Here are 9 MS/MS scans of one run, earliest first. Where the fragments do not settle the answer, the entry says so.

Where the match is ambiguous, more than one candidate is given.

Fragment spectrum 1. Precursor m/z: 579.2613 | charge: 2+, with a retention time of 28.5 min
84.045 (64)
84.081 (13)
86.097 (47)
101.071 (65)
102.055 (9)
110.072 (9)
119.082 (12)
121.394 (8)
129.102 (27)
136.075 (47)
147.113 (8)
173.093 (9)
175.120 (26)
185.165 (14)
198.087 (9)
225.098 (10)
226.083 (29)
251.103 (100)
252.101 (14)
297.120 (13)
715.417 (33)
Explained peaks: none made
Likeliest peptide: unidentified
Neutral mass: 1156.508 Da

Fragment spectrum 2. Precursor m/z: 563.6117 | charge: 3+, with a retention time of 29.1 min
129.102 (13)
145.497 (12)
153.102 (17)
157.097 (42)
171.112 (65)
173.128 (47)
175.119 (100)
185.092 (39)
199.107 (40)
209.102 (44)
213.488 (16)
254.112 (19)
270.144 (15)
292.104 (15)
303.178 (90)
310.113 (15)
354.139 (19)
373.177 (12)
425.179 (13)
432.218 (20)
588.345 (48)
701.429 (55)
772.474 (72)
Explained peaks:
- 175.119: y1
- 303.178: y2
- 432.218: y3
- 199.107: b2
- 373.177: b4
- 171.112: a2
Likeliest peptide: TPSSISGQLDRDEQR, probability 65%
Neutral mass: 1687.813 Da
Likely also present: DTHALSQVVR (2+, m/z 563.30): b3 354.139, b4 425.179, y5 588.345, y6 701.429

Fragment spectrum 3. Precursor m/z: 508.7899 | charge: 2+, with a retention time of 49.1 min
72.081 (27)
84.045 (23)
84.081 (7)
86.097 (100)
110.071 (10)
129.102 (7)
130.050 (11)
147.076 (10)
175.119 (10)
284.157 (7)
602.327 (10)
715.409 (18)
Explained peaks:
- 175.119: y1
- 602.327: y5
- 715.409: y6
- 284.157: b3-H2O
- 84.045: imm(E-H2O)
- 86.097: imm(L/I)
Likeliest peptide: TSILEGQLR, probability 90%
Monoisotopic mass: 1015.5662 Da | Explained intensity: 70% | Backbone bonds with an ion: 3 of 8 | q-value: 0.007 | Neutral mass: 1015.565 Da | Stretches of unproven order: T1-I3, E5-L8

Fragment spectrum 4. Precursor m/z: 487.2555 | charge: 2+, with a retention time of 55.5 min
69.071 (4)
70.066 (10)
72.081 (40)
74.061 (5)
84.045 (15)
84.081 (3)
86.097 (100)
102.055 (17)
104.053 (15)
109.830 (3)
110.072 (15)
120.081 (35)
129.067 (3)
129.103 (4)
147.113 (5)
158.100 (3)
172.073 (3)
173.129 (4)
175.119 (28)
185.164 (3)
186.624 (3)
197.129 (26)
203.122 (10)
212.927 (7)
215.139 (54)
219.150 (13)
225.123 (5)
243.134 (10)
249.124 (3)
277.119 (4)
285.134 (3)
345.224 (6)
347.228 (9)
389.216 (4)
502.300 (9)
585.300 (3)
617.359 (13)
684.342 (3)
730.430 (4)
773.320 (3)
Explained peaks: none made
Likeliest peptide: unknown
Neutral mass: 972.496 Da

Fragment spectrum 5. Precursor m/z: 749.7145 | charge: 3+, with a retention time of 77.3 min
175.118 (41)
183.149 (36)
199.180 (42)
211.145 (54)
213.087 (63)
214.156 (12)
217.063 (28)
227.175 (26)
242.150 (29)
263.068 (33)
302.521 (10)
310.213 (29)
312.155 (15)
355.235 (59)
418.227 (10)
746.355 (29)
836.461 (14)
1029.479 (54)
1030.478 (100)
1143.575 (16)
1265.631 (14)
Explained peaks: none made
Likeliest peptide: not identified
Neutral mass: 2246.122 Da

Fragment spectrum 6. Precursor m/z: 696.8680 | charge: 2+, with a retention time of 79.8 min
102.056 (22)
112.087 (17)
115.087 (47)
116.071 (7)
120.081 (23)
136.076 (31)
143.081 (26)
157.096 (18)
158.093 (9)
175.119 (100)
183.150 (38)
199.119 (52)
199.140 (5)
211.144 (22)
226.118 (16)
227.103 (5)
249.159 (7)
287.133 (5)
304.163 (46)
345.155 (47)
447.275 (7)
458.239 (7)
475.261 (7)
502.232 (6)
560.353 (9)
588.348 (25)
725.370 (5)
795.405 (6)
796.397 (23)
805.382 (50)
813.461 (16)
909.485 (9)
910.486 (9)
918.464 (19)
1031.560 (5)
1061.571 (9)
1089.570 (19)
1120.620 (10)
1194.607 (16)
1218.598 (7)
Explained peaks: none made
Likeliest peptide: no peptide assigned
Neutral mass: 1391.721 Da

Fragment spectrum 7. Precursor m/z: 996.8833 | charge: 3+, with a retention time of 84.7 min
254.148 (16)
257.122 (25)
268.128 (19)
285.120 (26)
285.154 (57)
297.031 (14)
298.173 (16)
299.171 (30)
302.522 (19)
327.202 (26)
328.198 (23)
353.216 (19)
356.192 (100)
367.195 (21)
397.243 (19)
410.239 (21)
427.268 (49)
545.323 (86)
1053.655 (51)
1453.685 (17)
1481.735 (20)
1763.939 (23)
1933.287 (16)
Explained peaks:
- 545.323: y5
- 1053.655: y10
- 299.171: b3
- 356.192: b4
- 328.198: a4
- 254.148: int GVP
- 257.122: int AQG
- 285.154: int QGV
- 353.216: int GVPV
- 397.243: int VPVT
Likeliest peptide: VAQGVPVTVLYVGHGDDEVPIGKLPSTIK, probability 60%
Neutral mass: 2987.628 Da

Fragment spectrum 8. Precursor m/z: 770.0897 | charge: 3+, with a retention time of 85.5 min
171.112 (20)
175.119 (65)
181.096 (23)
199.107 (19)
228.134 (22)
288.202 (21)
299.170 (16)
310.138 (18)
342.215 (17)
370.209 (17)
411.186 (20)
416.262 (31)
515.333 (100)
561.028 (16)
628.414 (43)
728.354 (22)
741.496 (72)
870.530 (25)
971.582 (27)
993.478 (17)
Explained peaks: none made
Likeliest peptide: no peptide assigned
Neutral mass: 2307.247 Da

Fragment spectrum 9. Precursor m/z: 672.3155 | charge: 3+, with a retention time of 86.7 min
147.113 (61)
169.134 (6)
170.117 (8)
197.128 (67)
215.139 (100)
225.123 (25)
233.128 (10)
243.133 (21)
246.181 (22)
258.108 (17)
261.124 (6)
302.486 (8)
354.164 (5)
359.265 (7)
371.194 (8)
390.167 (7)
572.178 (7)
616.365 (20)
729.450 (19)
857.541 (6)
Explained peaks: none made
Likeliest peptide: not identified
Neutral mass: 2013.925 Da

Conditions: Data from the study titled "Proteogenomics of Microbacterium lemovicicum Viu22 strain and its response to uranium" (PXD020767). Derived from Microbacterium sp. LEw-1055. Sample details: strain: Viu22. Protease for the digest: trypsin. Instrument for these spectra: Q Exactive HF.